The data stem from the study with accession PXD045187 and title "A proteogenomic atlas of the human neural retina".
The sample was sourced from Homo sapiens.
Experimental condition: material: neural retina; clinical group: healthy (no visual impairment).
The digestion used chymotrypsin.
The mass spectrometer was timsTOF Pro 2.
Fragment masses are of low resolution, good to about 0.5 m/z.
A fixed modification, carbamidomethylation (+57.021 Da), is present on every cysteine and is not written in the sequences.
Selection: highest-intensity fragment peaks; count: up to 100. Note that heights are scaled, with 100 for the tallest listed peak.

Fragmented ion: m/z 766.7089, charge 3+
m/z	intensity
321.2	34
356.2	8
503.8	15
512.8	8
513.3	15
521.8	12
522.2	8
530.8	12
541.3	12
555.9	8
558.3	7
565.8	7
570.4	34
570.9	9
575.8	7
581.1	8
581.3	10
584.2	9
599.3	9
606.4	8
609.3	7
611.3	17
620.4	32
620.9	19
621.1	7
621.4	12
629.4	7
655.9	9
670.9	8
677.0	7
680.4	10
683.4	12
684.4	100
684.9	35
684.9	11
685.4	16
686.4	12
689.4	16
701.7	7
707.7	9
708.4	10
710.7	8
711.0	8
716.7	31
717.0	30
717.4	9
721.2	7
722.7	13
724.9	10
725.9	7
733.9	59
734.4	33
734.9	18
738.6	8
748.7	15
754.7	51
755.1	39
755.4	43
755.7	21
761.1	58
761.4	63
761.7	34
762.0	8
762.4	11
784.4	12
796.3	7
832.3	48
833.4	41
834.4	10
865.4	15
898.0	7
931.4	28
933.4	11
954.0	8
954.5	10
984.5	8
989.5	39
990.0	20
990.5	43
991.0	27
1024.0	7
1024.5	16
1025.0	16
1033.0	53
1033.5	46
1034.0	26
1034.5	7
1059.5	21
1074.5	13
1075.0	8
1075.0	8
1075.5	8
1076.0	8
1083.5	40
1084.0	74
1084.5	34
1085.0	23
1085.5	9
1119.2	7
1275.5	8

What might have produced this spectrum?
AKKIEPELDGSAQVTSHDASTN
Match confidence: high, 99%

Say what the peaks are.
321.2 (y3), 512.8 (b9++), 541.3 (b10++), 565.8 (y11++), 570.4 (b5), 575.8 (b11-H2O++), 609.3 (y12++), 620.4 (b12++), 684.4 (b13++), 733.9 (b14++), 761.1 (prec-H2O+++), 784.4 (b15++), 796.3 (b7), 832.3 (y8), 931.4 (y9), 954.0 (b18++), 989.5 (b19++), 1024.0 (b20-H2O++), 1024.5 (b9), 1033.0 (b20++), 1059.5 (y10), 1084.0 (b21++)